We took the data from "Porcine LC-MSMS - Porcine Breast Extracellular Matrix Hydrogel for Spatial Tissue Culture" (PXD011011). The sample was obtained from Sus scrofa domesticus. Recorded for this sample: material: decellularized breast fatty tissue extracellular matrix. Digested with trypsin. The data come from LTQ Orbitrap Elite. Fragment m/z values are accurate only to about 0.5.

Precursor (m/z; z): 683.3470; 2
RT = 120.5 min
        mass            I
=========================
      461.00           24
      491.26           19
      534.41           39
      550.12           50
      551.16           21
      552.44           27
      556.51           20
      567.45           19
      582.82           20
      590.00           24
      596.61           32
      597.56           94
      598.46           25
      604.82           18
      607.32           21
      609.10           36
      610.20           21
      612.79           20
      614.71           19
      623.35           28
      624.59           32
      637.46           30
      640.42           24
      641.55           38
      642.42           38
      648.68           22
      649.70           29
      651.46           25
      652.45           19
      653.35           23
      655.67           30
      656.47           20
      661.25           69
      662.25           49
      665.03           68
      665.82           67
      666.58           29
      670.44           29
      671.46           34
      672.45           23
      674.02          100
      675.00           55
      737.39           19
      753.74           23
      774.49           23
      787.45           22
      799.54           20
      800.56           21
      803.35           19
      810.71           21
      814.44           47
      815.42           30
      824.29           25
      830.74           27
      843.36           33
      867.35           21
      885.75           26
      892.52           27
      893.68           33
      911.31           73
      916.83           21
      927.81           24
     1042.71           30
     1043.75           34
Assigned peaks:
491.26 y5
552.44 b4
814.44 y8
815.42 y8 isotope
1042.71 y10
Interpretation: HWDLPLIDGGSR - near certain
Modifications: none
Elemental formula: C61H92N18O18
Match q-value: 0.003
Observed mass: 1364.679 Da
Cleavage: one end was not made by the enzyme
Order taken from the database: H1-W2, D3-L4, P5-I7, D8-R12